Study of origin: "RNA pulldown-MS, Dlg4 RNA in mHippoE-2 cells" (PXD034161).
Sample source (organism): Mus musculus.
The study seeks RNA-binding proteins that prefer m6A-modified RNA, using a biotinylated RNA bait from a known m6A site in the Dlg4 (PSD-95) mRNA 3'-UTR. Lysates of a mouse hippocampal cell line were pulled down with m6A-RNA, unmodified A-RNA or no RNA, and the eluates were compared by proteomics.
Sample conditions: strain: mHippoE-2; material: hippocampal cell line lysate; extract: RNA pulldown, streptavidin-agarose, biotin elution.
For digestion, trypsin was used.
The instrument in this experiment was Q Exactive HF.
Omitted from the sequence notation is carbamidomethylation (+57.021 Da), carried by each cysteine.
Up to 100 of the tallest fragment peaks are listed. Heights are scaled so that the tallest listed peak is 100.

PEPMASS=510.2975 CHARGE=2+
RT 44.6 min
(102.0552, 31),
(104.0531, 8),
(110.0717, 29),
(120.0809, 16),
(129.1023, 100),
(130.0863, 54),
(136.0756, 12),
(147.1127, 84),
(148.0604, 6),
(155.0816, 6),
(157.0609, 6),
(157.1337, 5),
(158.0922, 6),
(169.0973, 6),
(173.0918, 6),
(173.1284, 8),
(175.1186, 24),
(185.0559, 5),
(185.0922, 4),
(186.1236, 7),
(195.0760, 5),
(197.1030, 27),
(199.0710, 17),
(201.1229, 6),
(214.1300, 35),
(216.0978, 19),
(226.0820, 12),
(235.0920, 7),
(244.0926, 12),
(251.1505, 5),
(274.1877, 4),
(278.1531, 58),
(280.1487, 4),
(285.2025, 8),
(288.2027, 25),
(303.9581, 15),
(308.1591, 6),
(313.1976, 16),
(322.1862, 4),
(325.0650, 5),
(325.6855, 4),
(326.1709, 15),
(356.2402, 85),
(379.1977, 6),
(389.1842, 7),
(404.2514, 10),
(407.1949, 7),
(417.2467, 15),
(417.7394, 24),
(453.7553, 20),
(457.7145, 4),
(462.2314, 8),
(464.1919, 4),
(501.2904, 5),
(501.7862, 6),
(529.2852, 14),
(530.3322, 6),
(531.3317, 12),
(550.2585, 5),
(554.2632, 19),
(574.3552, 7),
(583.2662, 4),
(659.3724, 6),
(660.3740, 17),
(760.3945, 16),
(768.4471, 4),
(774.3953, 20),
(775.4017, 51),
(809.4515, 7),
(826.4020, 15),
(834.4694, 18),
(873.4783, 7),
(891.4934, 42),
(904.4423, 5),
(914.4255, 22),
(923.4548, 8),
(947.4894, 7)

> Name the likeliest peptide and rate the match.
{"KGPYGLSGLK": "near certain, 99%"}

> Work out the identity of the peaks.
y1-H2O = 129.1023, y1 = 147.1127, y1-NH3 = 130.0863, y9 = 891.4934, y8++ = 417.7394, y8 = 834.4694, b8 = 760.3945, imm. Y = 136.0756, y4 = 404.2514, y6 = 574.3552, b2 = 186.1236, b9 = 873.4783, b2-NH3 = 169.0973, precursor-NH3++ = 501.7862, precursor-H2O++ = 501.2904
Likely interfering peptide: NEDELELR (2+), giving y1 = 175.1186, b2 = 244.0926, y2 = 288.2027, y3 = 417.2467, y4 = 530.3322, y5 = 659.3724, y6 = 774.3953